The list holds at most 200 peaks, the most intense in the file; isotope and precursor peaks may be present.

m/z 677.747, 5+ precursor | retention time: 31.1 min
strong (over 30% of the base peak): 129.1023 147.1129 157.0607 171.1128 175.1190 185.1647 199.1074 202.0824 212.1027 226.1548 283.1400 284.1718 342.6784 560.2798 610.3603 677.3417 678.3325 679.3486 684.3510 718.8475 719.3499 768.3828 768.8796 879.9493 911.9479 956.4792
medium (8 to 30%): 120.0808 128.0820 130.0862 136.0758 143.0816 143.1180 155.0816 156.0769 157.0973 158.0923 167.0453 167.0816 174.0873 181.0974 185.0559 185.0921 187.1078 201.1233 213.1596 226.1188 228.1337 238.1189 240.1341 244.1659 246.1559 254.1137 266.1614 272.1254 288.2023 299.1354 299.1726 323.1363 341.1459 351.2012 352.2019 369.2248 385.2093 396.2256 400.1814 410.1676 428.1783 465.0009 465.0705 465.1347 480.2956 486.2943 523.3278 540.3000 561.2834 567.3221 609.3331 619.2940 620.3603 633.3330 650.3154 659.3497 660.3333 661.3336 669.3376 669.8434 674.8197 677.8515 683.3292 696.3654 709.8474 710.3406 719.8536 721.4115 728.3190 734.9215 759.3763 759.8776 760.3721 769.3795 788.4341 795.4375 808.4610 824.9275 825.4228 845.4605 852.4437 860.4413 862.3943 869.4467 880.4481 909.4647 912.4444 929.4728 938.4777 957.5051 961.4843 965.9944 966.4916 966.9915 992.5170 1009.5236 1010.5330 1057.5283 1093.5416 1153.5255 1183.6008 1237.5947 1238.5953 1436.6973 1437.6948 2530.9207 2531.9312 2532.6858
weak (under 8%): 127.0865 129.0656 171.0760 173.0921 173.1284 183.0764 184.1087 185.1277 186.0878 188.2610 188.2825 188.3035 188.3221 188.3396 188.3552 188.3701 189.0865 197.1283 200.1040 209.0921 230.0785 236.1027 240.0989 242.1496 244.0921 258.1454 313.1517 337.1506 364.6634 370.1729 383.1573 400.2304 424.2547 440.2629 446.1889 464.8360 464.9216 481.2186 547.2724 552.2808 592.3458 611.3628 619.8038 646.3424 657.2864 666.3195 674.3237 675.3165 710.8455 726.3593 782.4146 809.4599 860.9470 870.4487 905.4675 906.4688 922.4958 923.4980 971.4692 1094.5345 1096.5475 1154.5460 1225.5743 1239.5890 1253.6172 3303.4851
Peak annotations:
mz,ion
147.1129,y(1)
284.1718,y(2)
480.2956,y(4)
567.3221,y(5)
782.4146,y(7)
869.4467,y(8)
956.4792,y(9)
1093.5416,y(10)
547.2724,y(10)²⁺
1237.5947,y(12)
619.2940,y(12)²⁺
683.3292,y(13)²⁺
1436.6973,y(14)
718.8475,y(14)²⁺
768.3828,y(15)²⁺
824.9275,y(16)²⁺
860.4413,y(17)²⁺
965.9944,y(19)²⁺
1096.5475,y(22)²⁺
660.3333,y(33)⁵⁺
202.0824,b(2)
299.1354,b(3)
400.1814,b(4)
922.4958,b(9)
1009.5236,b(10)
684.3510,b(14)²⁺
129.1023,y(1)-H2O
130.0862,y(1)-NH3
266.1614,y(2)-H2O
938.4777,y(9)-H2O
674.8197,y(13)-NH3²⁺
709.8474,y(14)-H2O²⁺
710.3406,y(14)-NH3²⁺
759.3763,y(15)-H2O²⁺
185.0559,b(2)-NH3
383.1573,b(4)-NH3
905.4675,b(9)-NH3
992.5170,b(10)-NH3
966.4916,b(20)-NH3²⁺
174.0873,a(2)
254.1137,internal-SPS-H2O
272.1254,internal-SPS
283.1400,internal-PNA
299.1726,internal-NAL
313.1517,internal-NPT
370.1729,internal-SPNA
385.2093,internal-PTVS
396.2256,internal-PNAL
424.2547,internal-PTPK
446.1889,internal-PSSSS
523.3278,internal-PKPTV
610.3603,internal-PKPTVS
611.3628,internal-PKPTVS M+1
675.3165,y(13)-NH3²⁺ M+1
710.8455,y(14)-NH3²⁺ M+1
719.3499,y(14)²⁺ M+1
719.8536,y(14)²⁺ M+2
759.8776,y(15)-H2O²⁺ M+1
768.8796,y(15)²⁺ M+1
769.3795,y(15)²⁺ M+2
825.4228,y(16)²⁺ M+1
860.9470,y(17)²⁺ M+1
870.4487,y(8) M+1
923.4980,b(9) M+1
966.9915,b(20)-NH3²⁺ M+1
1010.5330,b(10) M+1
1238.5953,y(12) M+1
1239.5890,y(12) M+2
1437.6948,y(14) M+1
Call: SNPTPKPTVSPSSSSPNALVAQGSHSSTNSPVHK
Chance of being right: 0.99
Modified residues: none | Formula: C142H230N44O52 | Theoretical neutral mass: 3383.6706 Da | Explained intensity: 38% | Bonds covered: 23 of 33 | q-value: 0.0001 | Protein: Ubinuclein-2 (UBN2, Q6ZU65) | Residues: 1079-1112 | Protein's organism: Homo sapiens | Neutral mass: 3383.699 Da | Residues whose order the peaks leave open: P5-V9, P11-S12, P16-N17, G23-S24, T28-N29, P31-V32

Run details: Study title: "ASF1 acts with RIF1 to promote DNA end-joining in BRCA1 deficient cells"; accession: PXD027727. Organism of origin: Homo sapiens. The proteins underwent trypsin digestion. Instrument: Q Exactive HF; fragmentation: HCD.